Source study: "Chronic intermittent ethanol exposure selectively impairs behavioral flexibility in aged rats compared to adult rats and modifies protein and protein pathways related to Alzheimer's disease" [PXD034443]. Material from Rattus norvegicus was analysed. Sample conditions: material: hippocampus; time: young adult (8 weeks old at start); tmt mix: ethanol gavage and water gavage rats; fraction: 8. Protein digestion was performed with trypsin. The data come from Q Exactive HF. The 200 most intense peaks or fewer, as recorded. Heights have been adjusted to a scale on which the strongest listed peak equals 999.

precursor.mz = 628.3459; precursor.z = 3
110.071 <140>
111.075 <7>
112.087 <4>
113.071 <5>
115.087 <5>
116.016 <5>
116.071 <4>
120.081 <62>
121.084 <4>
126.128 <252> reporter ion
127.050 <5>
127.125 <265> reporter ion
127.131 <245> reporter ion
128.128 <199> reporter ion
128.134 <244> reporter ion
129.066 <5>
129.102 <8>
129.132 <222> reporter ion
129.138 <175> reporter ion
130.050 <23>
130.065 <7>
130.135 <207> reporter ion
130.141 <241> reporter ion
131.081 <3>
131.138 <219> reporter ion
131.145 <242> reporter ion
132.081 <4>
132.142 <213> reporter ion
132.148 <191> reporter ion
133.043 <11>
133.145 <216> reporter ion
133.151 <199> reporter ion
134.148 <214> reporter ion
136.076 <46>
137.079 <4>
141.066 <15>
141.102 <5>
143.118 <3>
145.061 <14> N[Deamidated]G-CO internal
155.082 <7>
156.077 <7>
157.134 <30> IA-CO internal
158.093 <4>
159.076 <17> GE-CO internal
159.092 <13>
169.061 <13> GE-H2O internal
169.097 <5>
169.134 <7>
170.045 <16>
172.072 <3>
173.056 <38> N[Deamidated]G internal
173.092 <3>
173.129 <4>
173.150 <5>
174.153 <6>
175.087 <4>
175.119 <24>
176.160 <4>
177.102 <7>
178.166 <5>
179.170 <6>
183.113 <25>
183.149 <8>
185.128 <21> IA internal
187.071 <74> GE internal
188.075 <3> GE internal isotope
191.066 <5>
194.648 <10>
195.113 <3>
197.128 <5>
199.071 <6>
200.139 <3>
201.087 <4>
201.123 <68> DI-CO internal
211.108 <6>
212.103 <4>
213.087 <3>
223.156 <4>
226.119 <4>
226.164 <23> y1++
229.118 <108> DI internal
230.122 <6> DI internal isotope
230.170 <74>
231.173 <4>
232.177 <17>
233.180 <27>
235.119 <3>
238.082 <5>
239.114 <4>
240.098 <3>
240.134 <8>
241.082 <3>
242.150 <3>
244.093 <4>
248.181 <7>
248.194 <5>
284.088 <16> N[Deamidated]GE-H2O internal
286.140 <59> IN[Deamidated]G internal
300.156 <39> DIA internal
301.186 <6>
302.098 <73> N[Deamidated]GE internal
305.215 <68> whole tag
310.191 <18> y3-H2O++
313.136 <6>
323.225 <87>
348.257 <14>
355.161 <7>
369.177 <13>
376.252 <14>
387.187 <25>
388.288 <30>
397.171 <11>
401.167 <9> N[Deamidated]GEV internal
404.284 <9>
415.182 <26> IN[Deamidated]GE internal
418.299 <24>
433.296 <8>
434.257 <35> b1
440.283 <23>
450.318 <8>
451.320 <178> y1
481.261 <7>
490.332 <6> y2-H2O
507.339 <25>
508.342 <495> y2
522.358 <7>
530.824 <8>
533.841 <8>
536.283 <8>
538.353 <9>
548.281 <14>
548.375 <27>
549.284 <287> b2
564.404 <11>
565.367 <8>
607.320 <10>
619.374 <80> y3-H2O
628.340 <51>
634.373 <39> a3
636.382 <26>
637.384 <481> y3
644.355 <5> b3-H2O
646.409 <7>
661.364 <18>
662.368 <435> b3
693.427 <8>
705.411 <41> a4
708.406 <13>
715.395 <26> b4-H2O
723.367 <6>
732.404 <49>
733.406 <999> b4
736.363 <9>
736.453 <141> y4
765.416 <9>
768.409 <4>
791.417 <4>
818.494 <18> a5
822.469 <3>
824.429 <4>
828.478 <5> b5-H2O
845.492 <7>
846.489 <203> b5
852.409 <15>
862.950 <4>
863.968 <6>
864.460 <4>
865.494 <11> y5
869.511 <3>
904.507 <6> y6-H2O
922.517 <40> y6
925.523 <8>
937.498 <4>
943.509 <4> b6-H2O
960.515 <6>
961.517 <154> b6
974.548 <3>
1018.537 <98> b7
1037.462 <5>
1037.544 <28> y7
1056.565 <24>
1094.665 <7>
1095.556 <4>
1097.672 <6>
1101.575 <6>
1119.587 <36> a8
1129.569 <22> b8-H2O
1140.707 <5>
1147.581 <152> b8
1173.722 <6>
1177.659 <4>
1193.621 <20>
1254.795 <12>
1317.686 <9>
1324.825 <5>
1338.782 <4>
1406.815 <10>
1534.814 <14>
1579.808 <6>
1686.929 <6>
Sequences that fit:
1. [TMTpro]-EDIAIN[Deamidated]GEVEGK[TMTpro]	very high
PTMs: a TMTpro tag on the N-terminus, deamidation on N6 and a TMTpro tag on K12
Elemental formula: C69[13C]14H137N15[15N]4O29
Mass error: -1.2 ppm
Explained intensity: 84%
Backbone bonds with an ion: 11 of 11
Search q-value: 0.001
Protein: Neurofilament medium polypeptide (Nefm, P12839)
Protein's organism: Rattus norvegicus
Measured neutral mass: 1882.016 Da
Order not shown by the fragments: none